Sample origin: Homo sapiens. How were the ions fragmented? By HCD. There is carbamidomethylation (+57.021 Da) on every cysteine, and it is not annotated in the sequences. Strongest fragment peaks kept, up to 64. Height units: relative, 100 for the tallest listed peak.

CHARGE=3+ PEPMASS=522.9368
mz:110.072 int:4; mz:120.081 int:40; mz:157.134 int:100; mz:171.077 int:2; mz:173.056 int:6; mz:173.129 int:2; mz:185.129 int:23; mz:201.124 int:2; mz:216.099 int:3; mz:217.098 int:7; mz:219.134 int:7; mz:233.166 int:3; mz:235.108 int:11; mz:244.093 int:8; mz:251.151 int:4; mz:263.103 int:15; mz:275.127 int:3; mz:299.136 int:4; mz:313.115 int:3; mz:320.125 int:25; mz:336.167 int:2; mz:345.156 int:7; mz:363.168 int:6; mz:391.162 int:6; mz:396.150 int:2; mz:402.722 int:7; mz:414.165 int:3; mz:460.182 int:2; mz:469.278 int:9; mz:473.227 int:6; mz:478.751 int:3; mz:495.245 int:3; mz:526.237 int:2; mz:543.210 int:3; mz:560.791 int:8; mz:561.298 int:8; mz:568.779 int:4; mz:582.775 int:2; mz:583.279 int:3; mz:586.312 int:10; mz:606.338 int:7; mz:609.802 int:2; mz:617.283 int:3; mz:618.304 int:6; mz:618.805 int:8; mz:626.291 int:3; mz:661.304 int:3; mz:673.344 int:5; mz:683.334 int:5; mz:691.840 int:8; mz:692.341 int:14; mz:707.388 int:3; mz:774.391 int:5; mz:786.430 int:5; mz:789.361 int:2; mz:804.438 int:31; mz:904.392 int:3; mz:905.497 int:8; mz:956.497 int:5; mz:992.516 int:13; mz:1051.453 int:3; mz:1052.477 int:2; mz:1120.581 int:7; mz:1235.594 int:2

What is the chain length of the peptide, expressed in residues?
Residue count: 15.

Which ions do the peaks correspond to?
219.134: y2; 469.278: y4; 606.338: y5; 707.388: y6; 804.438: y7; 402.722: y7++; 905.497: y8; 992.516: y9; 1120.581: y11; 560.791: y11++; 691.840: y13++; 185.129: b2; 1235.594: b12; 201.124: y2-H2O; 786.430: y7-H2O; 157.134: a2; 173.056: internal DG; 216.099: internal GAS; 235.108: internal FD-CO; 244.093: internal DGA; 251.151: internal HL; 263.103: internal FD; 275.127: internal HH; 320.125: internal FDG; 336.167: internal PTH; 391.162: internal FDGA; 473.227: internal PTHH; 586.312: internal PTHHL; 673.344: internal PTHHLS; 110.072: imm. H; 120.081: imm. F; 561.298: y11++ isotope; 692.341: y13++ isotope

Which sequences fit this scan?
{"AIFDGASTPTHHLSL": 0.99}

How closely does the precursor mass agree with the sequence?
The error is +3.0 ppm relative to the theoretical m/z of 522.9352.